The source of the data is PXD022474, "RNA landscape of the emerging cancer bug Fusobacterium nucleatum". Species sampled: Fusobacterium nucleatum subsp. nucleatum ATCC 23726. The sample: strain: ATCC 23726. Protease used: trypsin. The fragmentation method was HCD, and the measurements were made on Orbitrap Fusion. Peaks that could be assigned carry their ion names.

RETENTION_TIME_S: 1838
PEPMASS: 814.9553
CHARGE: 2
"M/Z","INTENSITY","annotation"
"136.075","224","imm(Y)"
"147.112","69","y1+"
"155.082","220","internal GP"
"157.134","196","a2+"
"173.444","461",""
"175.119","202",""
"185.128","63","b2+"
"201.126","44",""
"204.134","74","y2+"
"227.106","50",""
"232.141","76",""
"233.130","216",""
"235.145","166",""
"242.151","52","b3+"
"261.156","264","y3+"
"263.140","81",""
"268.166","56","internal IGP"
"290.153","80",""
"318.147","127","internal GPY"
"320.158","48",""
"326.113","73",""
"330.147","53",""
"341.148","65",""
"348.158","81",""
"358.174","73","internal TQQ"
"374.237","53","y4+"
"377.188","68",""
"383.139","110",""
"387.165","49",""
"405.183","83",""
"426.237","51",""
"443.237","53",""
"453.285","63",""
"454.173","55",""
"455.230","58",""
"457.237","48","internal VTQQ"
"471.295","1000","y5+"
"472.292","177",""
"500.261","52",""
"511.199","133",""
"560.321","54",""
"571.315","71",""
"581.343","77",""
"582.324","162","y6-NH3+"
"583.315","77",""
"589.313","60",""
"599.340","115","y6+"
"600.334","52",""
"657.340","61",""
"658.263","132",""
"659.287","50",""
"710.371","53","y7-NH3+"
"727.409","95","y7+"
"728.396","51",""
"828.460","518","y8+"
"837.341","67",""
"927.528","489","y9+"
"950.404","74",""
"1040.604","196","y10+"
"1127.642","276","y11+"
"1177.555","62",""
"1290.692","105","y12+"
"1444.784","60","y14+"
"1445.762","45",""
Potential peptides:
#1 AIGPYSLVTQQPLGGK [0.99]
Precursor error: +1.7 ppm
Intensity explained: 56%
Backbone bonds with an ion: 14 of 15
Source protein: DNA-directed RNA polymerase subunit beta (rpoB, Q8RHI6)
Observed mass: 1627.896 Da
Stretches of unproven order: A1-I2